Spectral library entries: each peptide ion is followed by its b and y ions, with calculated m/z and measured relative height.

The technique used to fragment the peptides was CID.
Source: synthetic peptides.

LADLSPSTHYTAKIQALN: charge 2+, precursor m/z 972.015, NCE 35
300.155(4) <b3>
413.239(2) <b4>
445.241(4) <y4>
500.271(18) <b5>
543.267(2) <b10 2+>
558.325(4) <y5>
579.817(1) <y10 2+>
630.341(3) <y11 2+>
673.857(3) <y12 2+>
686.420(14) <y6>
693.357(2) <b13 2+>
722.383(40) <y13 2+>
749.899(16) <b14 2+>
757.457(13) <y7>
765.899(20) <y14 2+>
785.404(8) <b8>
813.928(51) <b15 2+>
822.441(40) <y15 2+>
849.446(40) <b16 2+>
858.504(15) <y8>
879.955(23) <y16 2+>
905.989(100) <b17 2+>
915.473(34) <y17 2+>
922.463(26) <b9>
1021.568(7) <y9>
1085.526(16) <b10>
1158.627(9) <y10>
1186.574(23) <b11>
1257.611(30) <b12>
1259.674(9) <y11>
1346.706(4) <y12>
1385.706(18) <b13>
1443.759(34) <y13>
1498.790(9) <b14>
1530.791(8) <y14>
1626.849(3) <b15>

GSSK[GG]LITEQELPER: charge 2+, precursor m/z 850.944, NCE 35
304.162(3) <y2>
401.214(100) <y3>
474.231(4) <b4>
514.298(30) <y4>
557.791(2) <y9 2+>
587.315(17) <b5>
643.341(17) <y5>
699.367(1) <b12 2+>
700.399(42) <b6>
735.402(7) <y11 2+>
771.400(22) <y6>
778.918(9) <y12 2+>
801.446(15) <b7>
822.434(5) <y13 2+>
900.442(19) <y7>
930.489(13) <b8>
1001.490(69) <y8>
1058.548(7) <b9>
1114.574(35) <y9>
1187.590(18) <b10>
1227.658(17) <y10>
1300.674(90) <b11>
1397.727(1) <b12>
1526.770(4) <b13>

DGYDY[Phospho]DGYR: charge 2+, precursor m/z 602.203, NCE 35
175.119(5) <y1>
336.119(12) <b3>
338.182(6) <y2>
377.134(2) <y5 2+>
395.204(21) <y3>
434.647(6) <y6 2+>
451.146(17) <b4>
510.231(31) <y4>
516.179(60) <y7 2+>
544.690(14) <y8 2+>
694.176(9) <b5>
753.260(46) <y5>
809.203(10) <b6>
866.224(2) <b7>
868.287(100) <y6>
1029.287(6) <b8>
1031.351(4) <y7>

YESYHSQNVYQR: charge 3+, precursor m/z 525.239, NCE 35
293.113(11) <b2>
303.178(1) <y2>
448.183(2) <b7 2+>
466.241(17) <y3>
505.204(2) <b8 2+>
516.255(5) <y8 2+>
554.738(6) <b9 2+>
565.309(2) <y4>
597.786(4) <y9 2+>
641.302(100) <y10 2+>
679.352(4) <y5>
680.267(2) <b5>
705.823(15) <y11 2+>
894.443(1) <y7>

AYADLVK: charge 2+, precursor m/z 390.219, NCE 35
147.113(2) <y1>
235.108(31) <b2>
246.181(1) <y2>
306.145(2) <b3>
354.700(3) <y6 2+>
359.265(2) <y3>
474.292(5) <y4>
534.256(1) <b5>
545.329(100) <y5>
633.324(3) <b6>
708.393(4) <y6>

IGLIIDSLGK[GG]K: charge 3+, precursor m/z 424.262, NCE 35
147.113(1) <y1>
171.113(10) <b2>
223.640(3) <y3 2+>
280.182(7) <y4 2+>
284.197(16) <b3>
323.698(14) <y5 2+>
381.211(15) <y6 2+>
389.251(6) <y2>
397.281(26) <b4>
437.753(39) <y7 2+>
446.272(71) <y3>
494.295(50) <y8 2+>
510.365(6) <b5>
550.837(72) <y9 2+>
559.356(7) <y4>
579.348(100) <y10 2+>
625.392(7) <b6>
646.388(9) <y5>
712.424(15) <b7>
761.415(5) <y6>
874.499(2) <y7>

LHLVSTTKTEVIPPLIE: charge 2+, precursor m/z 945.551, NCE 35
364.234(2) <b3>
463.303(2) <b4>
471.281(4) <y4>
550.335(2) <b5>
568.334(100) <y5>
651.382(2) <b6>
681.418(5) <y6>
710.414(2) <b13 2+>
752.430(2) <b7>
758.940(5) <b14 2+>
815.482(25) <b15 2+>
872.024(39) <b16 2+>
880.525(4) <b8>
889.009(5) <y16 2+>
909.529(2) <y8>
981.573(1) <b9>
1010.577(2) <y9>
1110.615(2) <b10>
1138.672(2) <y10>
1209.684(7) <b11>
1239.719(2) <y11>
1322.768(96) <b12>
1419.821(1) <b13>
1427.799(2) <y13>
1516.873(1) <b14>
1526.868(1) <y14>
1639.952(1) <y15>

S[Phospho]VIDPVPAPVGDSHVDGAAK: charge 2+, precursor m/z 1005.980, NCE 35
346.208(9) <y4>
380.158(2) <b3>
461.235(6) <y5>
478.725(2) <y10 2+>
495.185(4) <b4>
560.304(5) <y6>
576.786(29) <y12 2+>
592.238(3) <b5>
612.304(1) <y13 2+>
660.831(79) <y14 2+>
691.306(7) <b6>
697.363(2) <y7>
710.365(4) <y15 2+>
726.332(2) <b14 2+>
758.891(92) <y16 2+>
775.866(12) <b15 2+>
784.395(18) <y8>
788.359(3) <b7>
816.405(32) <y17 2+>
833.380(4) <b16 2+>
859.396(9) <b8>
861.890(6) <b17 2+>
872.947(11) <y18 2+>
897.409(17) <b18 2+>
899.422(10) <y9>
922.481(12) <y19 2+>
932.927(9) <b19 2+>
956.449(51) <b9>
1055.517(4) <b10>
1112.539(4) <b11>
1152.564(34) <y12>
1223.601(5) <y13>
1227.566(3) <b12>
1314.598(2) <b13>
1320.654(100) <y14>
1419.723(1) <y15>
1451.657(1) <b14>
1516.775(8) <y16>
1550.725(2) <b15>
1631.802(2) <y17>
1665.752(3) <b16>
1722.773(1) <b17>
1793.811(1) <b18>

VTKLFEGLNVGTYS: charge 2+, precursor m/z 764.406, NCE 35
269.113(16) <y2>
329.218(4) <b3>
370.161(2) <y3>
427.182(12) <y4>
442.302(8) <b4>
501.785(2) <b9 2+>
526.251(14) <y5>
589.371(26) <b5>
630.353(12) <b12 2+>
640.294(60) <y6>
664.348(8) <y12 2+>
711.885(56) <b13 2+>
714.872(8) <y13 2+>
718.413(56) <b6>
775.435(4) <b7>
810.399(22) <y8>
888.519(100) <b8>
939.442(28) <y9>
1002.562(26) <b9>
1086.510(12) <y10>
1101.630(66) <b10>
1158.652(10) <b11>
1199.594(8) <y11>
1259.699(34) <b12>
1327.689(4) <y12>

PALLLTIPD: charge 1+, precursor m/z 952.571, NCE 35
395.265(7) <b4>
508.349(17) <b5>
609.397(24) <b6>
722.481(100) <b7>
819.534(5) <b8>

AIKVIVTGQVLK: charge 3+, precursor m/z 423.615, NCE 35
147.113(7) <y1>
157.115(13) <b3 2+>
185.128(18) <b2>
260.197(4) <y2>
263.192(2) <b5 2+>
272.676(4) <y5 2+>
313.223(60) <b3>
323.200(82) <y6 2+>
359.265(4) <y3>
363.250(27) <b7 2+>
372.734(22) <y7 2+>
391.760(4) <b8 2+>
412.292(11) <b4>
455.790(4) <b9 2+>
487.324(9) <y4>
505.324(9) <b10 2+>
525.376(51) <b5>
542.858(64) <y10 2+>
544.345(58) <y5>
561.866(16) <b11 2+>
599.400(4) <y11 2+>
624.444(42) <b6>
645.393(100) <y6>
725.492(2) <b7>
744.461(4) <y7>